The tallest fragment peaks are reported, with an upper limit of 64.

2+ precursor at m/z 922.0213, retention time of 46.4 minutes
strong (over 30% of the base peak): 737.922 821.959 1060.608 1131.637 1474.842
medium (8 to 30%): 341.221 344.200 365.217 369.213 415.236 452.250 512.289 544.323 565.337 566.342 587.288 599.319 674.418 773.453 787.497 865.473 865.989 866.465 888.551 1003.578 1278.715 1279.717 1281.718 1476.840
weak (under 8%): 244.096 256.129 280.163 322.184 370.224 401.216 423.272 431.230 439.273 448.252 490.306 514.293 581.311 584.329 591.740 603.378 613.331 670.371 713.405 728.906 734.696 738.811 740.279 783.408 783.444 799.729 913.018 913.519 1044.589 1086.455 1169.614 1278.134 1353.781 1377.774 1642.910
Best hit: ISPAPVFAGDTIALTITR
Match probability: 99%
Theoretical neutral mass: 1842.0251 Da; Intensity explained: 68%; Bonds covered: 13 of 17; Measured neutral mass: 1842.028 Da
Explained peaks: int. SPA 256.129 | b3-H2O 280.163 | int. PAPV 365.217 | b4 369.213 | int. APVF 415.236 | b5-H2O 448.252 | y4 490.306 | int. PAPVF 512.289 | b6 565.337 | y5 603.378 | y6 674.418 | y14-H2O²⁺ 728.906 | y14²⁺ 737.922 | b8 783.444 | y7 787.497 | y16²⁺ 821.959 | y17²⁺ 865.473 | y8 888.551 | prec-H2O²⁺ 913.018 | prec-NH3²⁺ 913.519 | y9 1003.578 | y10 1060.608 | y11 1131.637 | b12 1169.614 | y12 1278.715 | y12 iso1 1279.717 | y13 1377.774 | y14 1474.842 | y16 1642.910

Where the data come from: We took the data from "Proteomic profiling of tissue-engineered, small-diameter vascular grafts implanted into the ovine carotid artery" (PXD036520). The sample was obtained from Ovis aries. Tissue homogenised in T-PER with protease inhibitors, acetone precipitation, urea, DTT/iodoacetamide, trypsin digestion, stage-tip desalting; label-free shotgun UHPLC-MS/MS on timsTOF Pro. Proteolysis: trypsin. Acquisition was done on timsTOF Pro.